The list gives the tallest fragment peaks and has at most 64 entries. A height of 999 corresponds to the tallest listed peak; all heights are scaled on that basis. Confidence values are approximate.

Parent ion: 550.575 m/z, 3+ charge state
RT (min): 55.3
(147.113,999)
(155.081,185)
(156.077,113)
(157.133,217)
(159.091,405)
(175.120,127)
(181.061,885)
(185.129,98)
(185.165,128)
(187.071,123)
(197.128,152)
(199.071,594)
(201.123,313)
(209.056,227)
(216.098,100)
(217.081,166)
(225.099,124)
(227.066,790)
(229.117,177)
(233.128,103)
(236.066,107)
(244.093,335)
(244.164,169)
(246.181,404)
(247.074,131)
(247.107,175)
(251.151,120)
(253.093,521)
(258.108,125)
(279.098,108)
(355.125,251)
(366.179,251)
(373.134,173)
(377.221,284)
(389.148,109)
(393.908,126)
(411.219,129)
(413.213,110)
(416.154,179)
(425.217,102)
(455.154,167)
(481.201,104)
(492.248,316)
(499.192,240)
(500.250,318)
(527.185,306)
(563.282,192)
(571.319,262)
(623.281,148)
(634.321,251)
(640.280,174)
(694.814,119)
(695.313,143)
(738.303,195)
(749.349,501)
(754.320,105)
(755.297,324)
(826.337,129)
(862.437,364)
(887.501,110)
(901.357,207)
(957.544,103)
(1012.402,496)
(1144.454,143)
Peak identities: y1 147.113, a2 217.081, b2-18 227.066, y2 246.181, int. DAA 258.108, b3-18 355.125, int. DHL 366.179, b3 373.134, y3 377.221, int. AADM 389.148, int. YDH 416.154, int. DHLD 481.201, y4 492.248, y9^2 500.250, y5 563.282, y6 634.321, y12-17^2 694.814, y12-17^2 isotope 695.313, y7 749.349, y8 862.437
Suggested sequence: EDQYDHLDAADMVK (confidence 99%)
PTMs: none; Formula: C69H104N18O27S; Calculated mass: 1648.7039 Da; Explained intensity: 39%; Bonds covered: 10 of 13; Source protein: Heat shock 70 kDa protein 4 (HSPA4, F6YZJ4); Residues: 720-733; Taxon: Equus caballus; Stretches of unproven order: E1-Q3, Y4-D5

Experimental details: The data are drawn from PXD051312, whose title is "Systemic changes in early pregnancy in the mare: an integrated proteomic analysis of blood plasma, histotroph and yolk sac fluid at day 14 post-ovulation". The biological source of the sample is Equus caballus. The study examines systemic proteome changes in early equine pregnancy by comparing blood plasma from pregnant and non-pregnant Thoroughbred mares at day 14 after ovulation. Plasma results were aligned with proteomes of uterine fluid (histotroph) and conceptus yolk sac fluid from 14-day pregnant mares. Proteins were subjected to digestion with trypsin. The fragmentation method was HCD.